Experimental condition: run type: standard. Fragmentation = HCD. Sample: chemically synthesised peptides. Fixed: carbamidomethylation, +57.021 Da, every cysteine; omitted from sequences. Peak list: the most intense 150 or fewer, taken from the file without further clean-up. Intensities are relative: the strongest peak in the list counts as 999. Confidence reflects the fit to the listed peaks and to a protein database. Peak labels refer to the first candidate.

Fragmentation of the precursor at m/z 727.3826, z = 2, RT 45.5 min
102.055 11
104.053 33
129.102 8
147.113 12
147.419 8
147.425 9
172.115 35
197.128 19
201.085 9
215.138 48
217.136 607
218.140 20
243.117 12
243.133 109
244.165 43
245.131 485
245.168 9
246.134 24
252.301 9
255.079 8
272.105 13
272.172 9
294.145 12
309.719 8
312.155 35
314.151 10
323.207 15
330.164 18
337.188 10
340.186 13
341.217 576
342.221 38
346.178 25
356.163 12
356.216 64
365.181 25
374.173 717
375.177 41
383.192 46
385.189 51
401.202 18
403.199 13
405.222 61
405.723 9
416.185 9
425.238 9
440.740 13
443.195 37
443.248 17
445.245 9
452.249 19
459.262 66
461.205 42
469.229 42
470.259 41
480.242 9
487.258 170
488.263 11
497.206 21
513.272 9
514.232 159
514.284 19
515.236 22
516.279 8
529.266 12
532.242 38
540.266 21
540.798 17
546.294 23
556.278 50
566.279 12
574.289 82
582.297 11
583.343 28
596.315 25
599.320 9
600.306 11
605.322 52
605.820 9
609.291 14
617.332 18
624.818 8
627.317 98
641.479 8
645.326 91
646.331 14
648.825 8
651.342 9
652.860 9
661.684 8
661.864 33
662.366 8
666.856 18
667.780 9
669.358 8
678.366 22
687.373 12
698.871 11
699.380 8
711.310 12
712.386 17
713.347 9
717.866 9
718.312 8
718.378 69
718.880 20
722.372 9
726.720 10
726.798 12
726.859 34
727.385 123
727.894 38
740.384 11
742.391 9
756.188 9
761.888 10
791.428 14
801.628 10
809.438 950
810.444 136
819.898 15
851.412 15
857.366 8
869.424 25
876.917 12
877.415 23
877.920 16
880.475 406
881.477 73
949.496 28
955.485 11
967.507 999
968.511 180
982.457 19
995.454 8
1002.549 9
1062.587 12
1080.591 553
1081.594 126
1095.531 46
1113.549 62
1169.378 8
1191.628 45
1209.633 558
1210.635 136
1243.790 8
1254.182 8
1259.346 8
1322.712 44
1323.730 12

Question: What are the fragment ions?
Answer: 147.113 [y1], 244.165 [y2], 341.217 [y3], 470.259 [y4], 583.343 [y5], 712.386 [y6], 809.438 [y7], 405.222 [y7++], 880.475 [y8], 440.740 [y8++], 967.507 [y9], 1080.591 [y10], 540.798 [y10++], 1209.633 [y11], 605.322 [y11++], 1322.712 [y12], 661.864 [y12++], 245.131 [b2], 374.173 [b3], 487.258 [b4], 574.289 [b5], 645.326 [b6], 1113.549 [b10], 129.102 [y1-H2O], 323.207 [y3-H2O], 452.249 [y4-H2O], 791.428 [y7-H2O], 949.496 [y9-H2O], 1062.587 [y10-H2O], 1191.628 [y11-H2O], 596.315 [y11-H2O++], 652.860 [y12-H2O++], 356.163 [b3-H2O], 556.278 [b5-H2O], 627.317 [b6-H2O], 1095.531 [b10-H2O], 217.136 [a2], 346.178 [a3], 459.262 [a4], 546.294 [a5], 617.332 [a6], 718.378 [parent-H2O++], 727.385 [parent++], 215.138 [internal-LE-CO], 243.133 [internal-LE], 312.155 [internal-ELS-H2O], 330.164 [internal-ELS], 340.186 [internal-PEL], 356.216 [internal-LEL], 401.202 [internal-ELSA], 443.248 [internal-LELS], 469.229 [internal-PELE], 566.279 [internal-PELEP], 102.055 [Imm-E], 104.053 [Imm-M], 218.140 [a2 M+1], 245.168 [y2 M+1], 246.134 [b2 M+1], 342.221 [y3 M+1], 375.177 [b3 M+1], 405.723 [y7++ M+1], 488.263 [b4 M+1], 605.820 [y11++ M+1], 646.331 [b6 M+1], 662.366 [y12++ M+1], 718.880 [parent-H2O++ M+1], 810.444 [y7 M+1], 881.477 [y8 M+1], 968.511 [y9 M+1], 1081.594 [y10 M+1], 1210.635 [y11 M+1]

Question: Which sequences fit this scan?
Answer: MLELSAPELEPPK (confidence 99%)

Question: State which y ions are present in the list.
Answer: y1, y2, y3, y4, y5, y6, y7, y8, y9, y10, y11 and y12.

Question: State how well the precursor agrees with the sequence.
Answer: The deviation from the calculated m/z of 727.3840 is -1.9 ppm.

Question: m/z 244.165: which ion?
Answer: Peak at m/z 244.165, assigned y2: the last 2 residues (PK), charge 1+.